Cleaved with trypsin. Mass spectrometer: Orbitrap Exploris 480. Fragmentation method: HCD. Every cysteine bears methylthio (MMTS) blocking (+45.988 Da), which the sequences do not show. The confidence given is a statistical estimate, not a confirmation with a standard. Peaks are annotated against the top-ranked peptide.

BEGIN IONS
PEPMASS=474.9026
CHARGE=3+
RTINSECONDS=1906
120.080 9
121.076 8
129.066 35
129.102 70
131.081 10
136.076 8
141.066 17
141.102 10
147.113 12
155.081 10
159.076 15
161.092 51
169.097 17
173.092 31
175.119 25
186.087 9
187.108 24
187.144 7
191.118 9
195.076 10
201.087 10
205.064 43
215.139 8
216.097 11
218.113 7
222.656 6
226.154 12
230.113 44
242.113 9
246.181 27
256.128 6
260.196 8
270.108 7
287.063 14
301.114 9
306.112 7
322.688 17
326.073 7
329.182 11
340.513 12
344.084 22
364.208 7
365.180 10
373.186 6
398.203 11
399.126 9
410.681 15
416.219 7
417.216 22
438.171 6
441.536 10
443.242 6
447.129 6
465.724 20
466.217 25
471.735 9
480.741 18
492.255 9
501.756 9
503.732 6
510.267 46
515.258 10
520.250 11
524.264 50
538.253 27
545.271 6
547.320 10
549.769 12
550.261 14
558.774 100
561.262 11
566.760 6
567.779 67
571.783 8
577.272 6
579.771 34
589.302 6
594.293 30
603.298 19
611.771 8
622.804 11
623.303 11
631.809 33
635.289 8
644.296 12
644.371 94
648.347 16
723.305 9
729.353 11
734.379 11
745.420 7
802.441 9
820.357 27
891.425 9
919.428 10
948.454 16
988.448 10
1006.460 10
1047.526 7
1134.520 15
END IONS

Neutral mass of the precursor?
1421.686 Da, i.e. (m/z − 1.00728) × 3.

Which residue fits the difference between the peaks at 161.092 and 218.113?
They sit 57.021 apart, and that matches glycine (G) (residue mass 57.021).

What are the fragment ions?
[(161.09, "y(2) +AA"), (218.11, "y(3) +G"), (226.15, "b(2) +KP"), (398.20, "b(4) +GD"), (648.35, "b(6) +LH"), (417.22, "b(8) 2+ +GQ"), (948.45, "b(9) +D"), (1047.53, "b(10) +V"), (524.26, "b(10) 2+"), (567.78, "b(11) 2+ +S"), (603.30, "b(12) 2+ +A"), (631.81, "b(13) 2+ +G"), (465.72, "b(9)-H2O 2+"), (466.22, "b(9)-NH3 2+"), (515.26, "b(10)-H2O 2+"), (558.77, "b(11)-H2O 2+"), (594.29, "b(12)-H2O 2+"), (622.80, "b(13)-H2O 2+"), (216.10, "internal SAG"), (270.11, "internal PGD"), (301.11, "internal GQD"), (438.17, "internal HGQD"), (520.25, "internal PGDLH"), (577.27, "internal PGDLHG"), (623.30, "b(13)-H2O 2+ 13C")]

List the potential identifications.
KPGDLHGQDVSAGAA (prob. 0.99)

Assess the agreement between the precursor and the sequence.
Against the calculated m/z of 474.9039, the error is -2.8 ppm.

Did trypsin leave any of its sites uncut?
No site was missed.

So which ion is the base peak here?
m/z 558.774 = b(11)-H2O 2+; the first 11 residues (KPGDLHGQDVS), charge 2+ after loss of water.

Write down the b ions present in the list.
b2, b4, b6, b8, b9, b10, b11, b12 and b13.